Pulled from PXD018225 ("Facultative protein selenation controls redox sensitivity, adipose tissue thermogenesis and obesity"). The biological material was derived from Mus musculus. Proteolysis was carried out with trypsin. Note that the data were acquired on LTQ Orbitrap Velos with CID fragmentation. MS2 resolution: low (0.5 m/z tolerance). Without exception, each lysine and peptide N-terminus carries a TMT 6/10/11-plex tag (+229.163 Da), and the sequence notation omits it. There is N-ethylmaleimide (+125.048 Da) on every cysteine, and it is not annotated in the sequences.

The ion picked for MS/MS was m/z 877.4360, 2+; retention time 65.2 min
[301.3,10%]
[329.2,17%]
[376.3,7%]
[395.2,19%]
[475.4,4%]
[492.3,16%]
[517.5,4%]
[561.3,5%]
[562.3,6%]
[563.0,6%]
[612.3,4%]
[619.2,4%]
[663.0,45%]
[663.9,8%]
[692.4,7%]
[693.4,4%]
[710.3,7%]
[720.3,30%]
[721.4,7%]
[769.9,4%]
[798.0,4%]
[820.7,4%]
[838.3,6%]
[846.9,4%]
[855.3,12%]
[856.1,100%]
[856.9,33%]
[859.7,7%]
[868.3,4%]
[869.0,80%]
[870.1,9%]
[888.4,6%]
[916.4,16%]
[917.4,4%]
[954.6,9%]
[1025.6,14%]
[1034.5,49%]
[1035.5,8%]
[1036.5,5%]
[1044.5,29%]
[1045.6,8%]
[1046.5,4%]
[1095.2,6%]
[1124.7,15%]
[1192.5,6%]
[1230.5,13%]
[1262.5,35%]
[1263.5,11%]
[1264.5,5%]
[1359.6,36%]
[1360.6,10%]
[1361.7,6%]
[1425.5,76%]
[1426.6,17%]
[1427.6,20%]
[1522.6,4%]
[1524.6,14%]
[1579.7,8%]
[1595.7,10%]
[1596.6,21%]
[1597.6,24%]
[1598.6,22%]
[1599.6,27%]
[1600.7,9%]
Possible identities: {"VYCPVQWEYGR": "secure"}
Modifications: only the fixed ones | Molecular formula: C79[13C]4H117N18[15N]O21S | Theoretical neutral mass: 1752.8497 Da | Precursor error: +4.4 ppm | Matched intensity: 44% | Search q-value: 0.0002 | From protein: Glutamine--tRNA ligase (Qars1, Q8BML9) | Position in protein: 476-486 | Species: Mus musculus | Residues the ladder does not order: P4-V5
Matched peaks:
[301.3,10%] a1
[329.2,17%] b1
[376.3,7%] ?
[395.2,19%] y3
[475.4,4%] ?
[492.3,16%] b2
[517.5,4%] ?
[561.3,5%] ?
[562.3,6%] ?
[563.0,6%] ?
[612.3,4%] ?
[619.2,4%] ?
[663.0,45%] ?
[663.9,8%] ?
[692.4,7%] ?
[693.4,4%] ?
[710.3,7%] y5
[720.3,30%] b3
[721.4,7%] b3 M+1
[769.9,4%] ?
[798.0,4%] ?
[820.7,4%] ?
[838.3,6%] y6
[846.9,4%] ?
[855.3,12%] ?
[856.1,100%] ?
[856.9,33%] ?
[859.7,7%] ?
[868.3,4%] parent-H2O^2
[869.0,80%] ?
[870.1,9%] ?
[888.4,6%] a5
[916.4,16%] b5
[917.4,4%] b5 M+1
[954.6,9%] ?
[1025.6,14%] ?
[1034.5,49%] y8
[1035.5,8%] y8 M+1
[1036.5,5%] ?
[1044.5,29%] b6
[1045.6,8%] b6 M+1
[1046.5,4%] ?
[1095.2,6%] ?
[1124.7,15%] ?
[1192.5,6%] ?
[1230.5,13%] b7
[1262.5,35%] y9
[1263.5,11%] y9 M+1
[1264.5,5%] ?
[1359.6,36%] b8
[1360.6,10%] b8 M+1
[1361.7,6%] ?
[1425.5,76%] y10
[1426.6,17%] y10 M+1
[1427.6,20%] ?
[1522.6,4%] b9
[1524.6,14%] ?
[1579.7,8%] b10
[1595.7,10%] ?
[1596.6,21%] ?
[1597.6,24%] ?
[1598.6,22%] ?
[1599.6,27%] ?
[1600.7,9%] ?